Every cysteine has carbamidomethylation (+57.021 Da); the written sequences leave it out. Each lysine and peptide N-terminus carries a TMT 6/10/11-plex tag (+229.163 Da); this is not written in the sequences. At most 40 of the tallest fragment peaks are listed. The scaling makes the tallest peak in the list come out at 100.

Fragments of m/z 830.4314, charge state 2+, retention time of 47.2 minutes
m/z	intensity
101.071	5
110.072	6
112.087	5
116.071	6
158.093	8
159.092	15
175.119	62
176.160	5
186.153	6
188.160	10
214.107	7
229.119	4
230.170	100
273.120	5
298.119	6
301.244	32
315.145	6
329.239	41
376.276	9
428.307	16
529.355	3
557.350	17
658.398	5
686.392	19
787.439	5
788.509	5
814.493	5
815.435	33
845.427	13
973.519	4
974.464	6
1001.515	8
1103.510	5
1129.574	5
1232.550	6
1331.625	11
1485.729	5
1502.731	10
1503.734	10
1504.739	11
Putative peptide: VVEEEWQQIDR
Assignment confidence: very strong
Lower-ranked matches: -
Chemical formula: C70[13C]4H115N18[15N]O24; Error: +0.9 ppm; Backbone bonds with an ion: 8 of 10; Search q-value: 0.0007; Protein: Lamina-associated polypeptide 2, isoforms alpha/zeta (Tmpo, Q61033); Location: 500-510; Organism: Mus musculus; Order taken from the database: Q8-D10
Peaks accounted for:
230.170	tag ion
175.119	y1+
329.239	b1+
815.435	b5+
301.244	a1+
686.392	b4+
557.350	b3+
428.307	b2+
159.092	imm(W)
845.427	y6+
1331.625	y10+
1001.515	b6+
158.093	y1-NH3+
974.464	y7+
1232.550	y9+
315.145	int WQ
787.439	a5+
1129.574	b7+
112.087	imm(R-NH3)
101.071	imm(Q)
1103.510	y8+
273.120	y2-NH3+
658.398	a4+
973.519	a6+
229.119	int VE
529.355	a3+

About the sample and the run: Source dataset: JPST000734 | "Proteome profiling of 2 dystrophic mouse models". This one is from Mus musculus. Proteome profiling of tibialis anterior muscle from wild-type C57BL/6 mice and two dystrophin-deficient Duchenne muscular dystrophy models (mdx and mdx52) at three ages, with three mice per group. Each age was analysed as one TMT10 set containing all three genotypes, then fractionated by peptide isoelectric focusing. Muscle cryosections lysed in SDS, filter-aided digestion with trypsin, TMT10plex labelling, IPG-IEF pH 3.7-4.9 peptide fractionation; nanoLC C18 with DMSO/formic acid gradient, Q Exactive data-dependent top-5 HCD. Sample conditions: strain: C57BL/6 background; material: tibialis anterior muscle; health: mixed: healthy and Duchenne muscular dystrophy models; time: 16 weeks of age; multiplexed genotypes: wild type, mdx, mdx52 (3 mice each); fraction: IEF fraction 19. The digest was prepared with trypsin. Spectra were acquired by HCD fragmentation; the instrument was Q Exactive.